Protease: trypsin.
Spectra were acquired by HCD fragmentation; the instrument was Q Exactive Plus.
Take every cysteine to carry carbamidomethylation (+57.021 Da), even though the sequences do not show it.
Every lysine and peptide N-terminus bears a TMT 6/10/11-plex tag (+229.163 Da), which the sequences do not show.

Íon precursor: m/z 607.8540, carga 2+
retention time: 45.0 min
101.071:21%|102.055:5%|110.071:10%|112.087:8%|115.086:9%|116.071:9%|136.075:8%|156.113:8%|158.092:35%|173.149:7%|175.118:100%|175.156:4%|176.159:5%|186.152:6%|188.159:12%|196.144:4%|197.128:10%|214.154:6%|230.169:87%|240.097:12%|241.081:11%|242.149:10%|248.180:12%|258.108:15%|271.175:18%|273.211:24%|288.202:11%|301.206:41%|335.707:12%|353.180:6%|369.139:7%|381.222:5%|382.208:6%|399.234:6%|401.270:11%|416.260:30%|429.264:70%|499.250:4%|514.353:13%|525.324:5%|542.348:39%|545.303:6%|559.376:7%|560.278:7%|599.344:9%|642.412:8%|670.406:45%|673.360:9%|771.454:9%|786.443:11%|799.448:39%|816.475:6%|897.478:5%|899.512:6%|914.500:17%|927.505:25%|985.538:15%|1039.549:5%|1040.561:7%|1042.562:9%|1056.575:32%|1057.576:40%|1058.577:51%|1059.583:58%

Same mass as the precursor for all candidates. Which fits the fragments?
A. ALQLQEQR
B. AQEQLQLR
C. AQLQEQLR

AQLQEQLR, option C.

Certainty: secure
Marked peaks: y1 (175.118), whole tag (230.169), b2 (429.264), b4 (670.406), b1 (301.206), b5 (799.448), b3 (542.348), y1-NH3 (158.092), y3 (416.260), b6 (927.505), a1 (273.211), imm(Q) (101.071), y2-NH3 (271.175), y7 (914.500), int(QE) (258.108), a3 (514.353), int(QE-H2O) (240.097), y2 (288.202), y6 (786.443), a2 (401.270), int(QL) (242.149), y5 (673.360), precursor-NH3^2 (599.344), a5 (771.454), imm(R-NH3) (112.087), a4 (642.412), y4 (545.303), y3-NH3 (399.234), int(QL-CO) (214.154), a6 (899.512), imm(E) (102.055), y7-NH3 (897.478), b3-NH3 (525.324), int(QLQE) (499.250)